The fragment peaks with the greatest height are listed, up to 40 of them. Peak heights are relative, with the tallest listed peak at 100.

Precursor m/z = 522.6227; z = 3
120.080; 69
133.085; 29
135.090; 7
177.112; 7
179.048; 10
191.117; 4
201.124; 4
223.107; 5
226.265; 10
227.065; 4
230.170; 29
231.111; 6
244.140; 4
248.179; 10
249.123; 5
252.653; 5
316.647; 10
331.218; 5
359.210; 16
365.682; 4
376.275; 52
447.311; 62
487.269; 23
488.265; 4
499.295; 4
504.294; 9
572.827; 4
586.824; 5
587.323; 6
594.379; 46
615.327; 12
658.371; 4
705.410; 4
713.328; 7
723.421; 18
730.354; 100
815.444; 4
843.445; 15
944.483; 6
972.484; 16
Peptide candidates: {"(tmt)-EQQDLEFAK(tmt)": "confident"}
Mods: a TMT 6/10/11-plex tag on the N-terminus and a TMT 6/10/11-plex tag on K9
Explained intensity: 75%
Cleavages seen: 8 of 8
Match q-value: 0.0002
Protein's organism: Homo sapiens
Precursor neutral mass: 1564.846 Da
Order not shown by the fragments: none
Identified fragments: 376.28 (y1) | 447.31 (y2) | 594.38 (y3) | 723.42 (y4) | 359.21 (b1) | 487.27 (b2) | 615.33 (b3) | 730.35 (b4) | 843.45 (b5) | 972.48 (b6) | 705.41 (y4-H2O) | 713.33 (b4-NH3) | 331.22 (a1) | 815.44 (a5) | 944.48 (a6) | 120.08 (imm F) | 230.17 (tag ion)

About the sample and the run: Organism: Homo sapiens. The sample: strain: SaOS-2; material: osteosarcoma cells; tmt mix: MST4 overexpression and empty vector control, three replicates each. Digestion: trypsin. Tandem mass spectra were obtained on Orbitrap Fusion by means of HCD fragmentation.